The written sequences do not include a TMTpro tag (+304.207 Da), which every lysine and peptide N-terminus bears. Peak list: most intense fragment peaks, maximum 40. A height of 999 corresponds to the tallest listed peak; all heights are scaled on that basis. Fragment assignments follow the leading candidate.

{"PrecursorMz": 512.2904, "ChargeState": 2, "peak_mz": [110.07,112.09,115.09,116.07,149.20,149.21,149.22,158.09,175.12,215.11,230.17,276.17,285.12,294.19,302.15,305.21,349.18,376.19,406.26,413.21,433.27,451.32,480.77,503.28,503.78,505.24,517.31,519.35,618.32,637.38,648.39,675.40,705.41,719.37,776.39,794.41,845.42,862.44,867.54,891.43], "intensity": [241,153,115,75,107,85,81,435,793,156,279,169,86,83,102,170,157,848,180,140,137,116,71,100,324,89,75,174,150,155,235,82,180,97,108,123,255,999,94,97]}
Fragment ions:
m/z 112.09: R-17 immonium
m/z 158.09: y1-17
m/z 175.12: y1
m/z 215.11: y2-17
m/z 302.15: y3-17
m/z 305.21: whole tag
m/z 376.19: y4
m/z 406.26: b1
m/z 503.28: precursor-18^2
m/z 503.78: precursor-17^2
m/z 505.24: y5
m/z 519.35: b2
m/z 618.32: y6
m/z 648.39: b3
m/z 705.41: b4
Call: TIEGSGR [98%]
PTMs: only the fixed ones | Precursor error: -1.8 ppm | Matched intensity: 50% | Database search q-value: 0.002 | Protein match: Hematopoietic lineage cell-specific protein (Hcls1, P49710) | Location: 42-48 | Protein's organism: Mus musculus | Measured neutral mass: 1022.566 Da

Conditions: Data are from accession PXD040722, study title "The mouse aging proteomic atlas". Derived from Mus musculus. Sample details: strain: C57BL/6J; genotype: wild type; mixed in run: ages 6, 15, 24 and 30 months. Protease used: trypsin. Recorded on Orbitrap Fusion Lumos.